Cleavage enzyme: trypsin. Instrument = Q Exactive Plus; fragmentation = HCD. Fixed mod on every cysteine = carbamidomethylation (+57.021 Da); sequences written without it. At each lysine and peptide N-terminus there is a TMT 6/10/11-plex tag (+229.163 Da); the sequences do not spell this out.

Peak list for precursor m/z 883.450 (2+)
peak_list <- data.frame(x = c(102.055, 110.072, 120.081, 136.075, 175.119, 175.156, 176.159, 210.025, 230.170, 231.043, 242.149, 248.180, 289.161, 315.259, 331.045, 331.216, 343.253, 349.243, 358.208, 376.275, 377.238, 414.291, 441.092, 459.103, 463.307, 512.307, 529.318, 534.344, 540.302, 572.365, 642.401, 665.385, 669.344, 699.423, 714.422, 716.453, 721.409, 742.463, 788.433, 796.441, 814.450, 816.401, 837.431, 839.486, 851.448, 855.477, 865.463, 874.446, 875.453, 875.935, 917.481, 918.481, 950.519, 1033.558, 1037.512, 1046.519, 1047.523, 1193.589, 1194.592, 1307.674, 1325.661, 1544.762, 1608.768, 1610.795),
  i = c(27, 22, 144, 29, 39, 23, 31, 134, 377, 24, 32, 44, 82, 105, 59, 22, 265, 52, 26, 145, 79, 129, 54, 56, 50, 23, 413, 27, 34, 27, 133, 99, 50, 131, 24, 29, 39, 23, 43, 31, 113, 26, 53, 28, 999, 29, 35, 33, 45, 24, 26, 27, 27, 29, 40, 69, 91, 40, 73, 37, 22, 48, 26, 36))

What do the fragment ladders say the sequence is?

With m/z 883.450 and charge 2+, the precursor has a neutral mass of 1764.885 Da.

From a start of water plus a proton (19.018), the y ions read from the C-terminal end:
y1 376.275: +357.257 = K(+229.16)
y2 463.307: +87.032 = S
y3 534.344: +71.037 = A
y4 665.385: +131.041 = M
y6 837.431: +172.046 = perhaps D + G (order unknown)
y7 950.519: +113.088 = L/I
Gap from the last y ion to MH+: 815.37 = an open gap

b ladder from the N-terminus, baseline proton = 1.007:
b1 377.238: +376.231 = F with the terminal +229.16
b2 540.302: +163.064 = Y
b3 669.344: +129.042 = E

b 669.344 plus y 950.519 differs from the neutral mass plus two protons by 147.04 = M(+15.99)

Combined: FYEM(ox)L{172.046}MASK. These steps give only the mass of each gap. I and L are not distinguished.

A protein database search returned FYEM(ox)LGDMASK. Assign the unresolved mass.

- GD: calculated 172.048, observed 172.046
Whole peptide: calculated 1764.883 Da, measured 1764.885.

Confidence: 99%
Peak annotations: 376.275 [y_1+ +K], 463.307 [y_2+ +S], 534.344 [y_3+ +A], 665.385 [y_4+ +M], 837.431 [y_6+ +GD], 950.519 [y_7+ +L], 377.238 [b_1+ +F], 540.302 [b_2+ +Y], 669.344 [b_3+ +E], 1033.558 [y_8-CH4SO+], 1325.661 [y_10-CH4SO+], 865.463 [b_5-CH4SO+], 1037.512 [b_7-CH4SO+], 349.243 [a_1+], 512.307 [a_2+], 851.448 [precursor-CH4SO++], 874.446 [precursor-H2O++], 102.055 [E immonium], 120.081 [F immonium], 136.075 [Y immonium], 230.170 [intact tag]